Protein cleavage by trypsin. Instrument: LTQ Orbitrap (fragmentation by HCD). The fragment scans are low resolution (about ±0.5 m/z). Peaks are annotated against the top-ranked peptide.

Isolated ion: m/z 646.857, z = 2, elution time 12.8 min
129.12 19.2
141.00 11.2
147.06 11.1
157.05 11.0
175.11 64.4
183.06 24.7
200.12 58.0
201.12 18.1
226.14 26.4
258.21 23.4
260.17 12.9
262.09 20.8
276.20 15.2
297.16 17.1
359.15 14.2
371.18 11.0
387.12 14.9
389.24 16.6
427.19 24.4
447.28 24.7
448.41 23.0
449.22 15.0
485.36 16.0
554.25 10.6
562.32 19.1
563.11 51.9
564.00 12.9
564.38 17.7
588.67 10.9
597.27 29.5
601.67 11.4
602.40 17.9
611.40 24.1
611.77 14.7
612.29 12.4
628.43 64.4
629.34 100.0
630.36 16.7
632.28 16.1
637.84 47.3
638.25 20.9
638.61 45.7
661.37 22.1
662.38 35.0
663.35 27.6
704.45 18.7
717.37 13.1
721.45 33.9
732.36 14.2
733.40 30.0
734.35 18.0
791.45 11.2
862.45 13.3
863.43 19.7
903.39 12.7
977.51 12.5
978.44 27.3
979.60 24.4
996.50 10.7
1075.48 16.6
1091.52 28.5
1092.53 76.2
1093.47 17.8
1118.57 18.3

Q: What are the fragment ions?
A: 175.11 (y1 +R), 721.45 (y6), 996.50 (y9 +TSS), 563.11 (y10^2+ +Q), 611.40 (y11^2+ +P), 297.16 (b3 +APQ), 485.36 (b5 +TS), 863.43 (b9), 1118.57 (b11 +VR), 157.05 (y1-H2O), 704.45 (y6-NH3), 791.45 (y7-NH3), 554.25 (b6-H2O), 141.00 (a2), 637.84 (parent-H2O^2+)

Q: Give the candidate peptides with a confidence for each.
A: APQTSSPPPVRR
Assignment confidence: 99%
Not ruled out: none